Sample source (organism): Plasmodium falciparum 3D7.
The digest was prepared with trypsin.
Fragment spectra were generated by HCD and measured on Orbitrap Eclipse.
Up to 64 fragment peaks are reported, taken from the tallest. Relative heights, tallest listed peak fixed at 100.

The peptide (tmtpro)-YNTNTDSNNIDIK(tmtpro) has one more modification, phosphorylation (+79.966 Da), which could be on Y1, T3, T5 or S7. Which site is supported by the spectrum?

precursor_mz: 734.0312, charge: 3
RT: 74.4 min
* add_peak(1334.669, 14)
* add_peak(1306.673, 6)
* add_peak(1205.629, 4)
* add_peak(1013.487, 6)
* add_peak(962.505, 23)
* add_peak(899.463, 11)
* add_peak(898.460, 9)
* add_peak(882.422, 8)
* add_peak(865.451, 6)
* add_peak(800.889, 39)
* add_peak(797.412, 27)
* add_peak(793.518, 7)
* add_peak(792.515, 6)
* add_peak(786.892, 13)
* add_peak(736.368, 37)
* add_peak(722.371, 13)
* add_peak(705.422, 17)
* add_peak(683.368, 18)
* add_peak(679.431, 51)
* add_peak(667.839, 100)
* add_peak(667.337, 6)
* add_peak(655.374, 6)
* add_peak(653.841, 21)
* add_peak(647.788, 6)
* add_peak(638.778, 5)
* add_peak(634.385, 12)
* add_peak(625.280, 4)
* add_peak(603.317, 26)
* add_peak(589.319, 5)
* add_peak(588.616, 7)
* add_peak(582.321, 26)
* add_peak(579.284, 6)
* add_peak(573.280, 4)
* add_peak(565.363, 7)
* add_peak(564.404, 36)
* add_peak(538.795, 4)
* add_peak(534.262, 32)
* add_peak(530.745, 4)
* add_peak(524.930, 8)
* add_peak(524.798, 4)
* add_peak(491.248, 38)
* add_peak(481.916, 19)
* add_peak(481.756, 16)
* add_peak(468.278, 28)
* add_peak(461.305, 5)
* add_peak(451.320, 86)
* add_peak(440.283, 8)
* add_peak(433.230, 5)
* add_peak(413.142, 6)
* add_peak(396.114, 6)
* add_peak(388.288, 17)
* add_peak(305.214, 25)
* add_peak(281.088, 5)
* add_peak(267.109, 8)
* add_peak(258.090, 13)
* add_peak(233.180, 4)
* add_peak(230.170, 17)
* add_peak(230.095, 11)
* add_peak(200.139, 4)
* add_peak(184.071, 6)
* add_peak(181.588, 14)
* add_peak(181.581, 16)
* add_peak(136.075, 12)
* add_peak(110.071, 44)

Result: site S7, (tmtpro)-YNTNTDS(ph)NNIDIK(tmtpro). Evidence: b5 at 898.460 and b6 at 1013.487. Fits S7. Does not fit T5. Take b3 at 683.368, b4 at 797.412 and b5 at 898.460: this evidence fits S7 and not T3. Putting the modification on S7 matches b1 at 468.278, b2 at 582.321 and b4 at 797.412; putting it on Y1 does not.

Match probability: 99%
Fragment assignments: y1 451.320, y2 564.404, y3 679.431, y4 792.515, b1 468.278, b2 582.321, b3 683.368, b4 797.412, b5 898.460, b6 1013.487, a1 440.283, a3 655.374, imm(Y) 136.075, whole tag 305.214